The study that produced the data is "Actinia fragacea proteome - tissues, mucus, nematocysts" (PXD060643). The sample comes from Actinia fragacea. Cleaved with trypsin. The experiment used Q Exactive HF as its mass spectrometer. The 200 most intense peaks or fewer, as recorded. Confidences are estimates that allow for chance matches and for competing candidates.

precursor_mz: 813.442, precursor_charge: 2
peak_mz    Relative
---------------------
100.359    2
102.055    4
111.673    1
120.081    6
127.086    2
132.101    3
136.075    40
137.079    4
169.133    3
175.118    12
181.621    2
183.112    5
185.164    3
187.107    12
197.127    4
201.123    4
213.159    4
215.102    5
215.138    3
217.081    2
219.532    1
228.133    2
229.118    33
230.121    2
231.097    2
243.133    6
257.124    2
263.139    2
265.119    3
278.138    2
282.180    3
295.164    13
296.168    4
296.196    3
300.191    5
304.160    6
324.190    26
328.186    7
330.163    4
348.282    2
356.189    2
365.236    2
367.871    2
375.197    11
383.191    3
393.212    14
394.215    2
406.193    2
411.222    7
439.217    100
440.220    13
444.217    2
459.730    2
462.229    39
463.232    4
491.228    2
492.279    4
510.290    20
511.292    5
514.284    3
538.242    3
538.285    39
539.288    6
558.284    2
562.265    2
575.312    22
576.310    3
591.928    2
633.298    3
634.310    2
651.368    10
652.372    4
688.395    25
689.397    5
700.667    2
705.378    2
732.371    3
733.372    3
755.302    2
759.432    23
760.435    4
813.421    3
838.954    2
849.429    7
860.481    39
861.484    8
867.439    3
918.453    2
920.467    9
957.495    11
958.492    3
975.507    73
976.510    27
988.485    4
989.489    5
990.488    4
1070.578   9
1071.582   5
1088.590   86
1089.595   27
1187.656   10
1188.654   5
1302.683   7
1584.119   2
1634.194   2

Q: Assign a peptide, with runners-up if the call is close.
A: [Gln->pyro-Glu]-QVLDVLDTALLSAER [confident, 99%]

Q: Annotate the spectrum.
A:
439.217 b4
1088.590 y10
975.507 y9
462.229 y4
538.285 b5
860.481 y8
229.118 int(LD)
1089.595 y10 M+1
976.510 y9 M+1
324.190 b3
688.395 y6
759.432 y7
575.312 y5
510.290 a5
440.220 b4 M+1
175.118 y1
187.107 int(DV-CO)
957.495 y9-H2O
375.197 y3
1187.656 y11
651.368 b6
1070.578 y10-H2O
920.467 b9-H2O
861.484 y8 M+1
328.186 int(VLD)
1302.683 y12
411.222 a4
849.429 b8-H2O
304.160 y2
539.288 b5 M+1
1188.654 y11 M+1
183.112 a2
215.102 int(DV)
1071.582 y10-H2O M+1
689.397 y6 M+1
511.292 a5 M+1
760.435 y7 M+1
463.232 y4 M+1
102.055 immonium E
213.159 int(VL)
330.163 int(LDT)
201.123 int(LS)
652.372 b6 M+1
185.164 int(VL-CO)
958.492 y9-H2O M+1
867.439 b8
296.196 a3
230.121 int(LD) M+1
558.284 y5-NH3
217.081 int(DT)
444.217 y4-H2O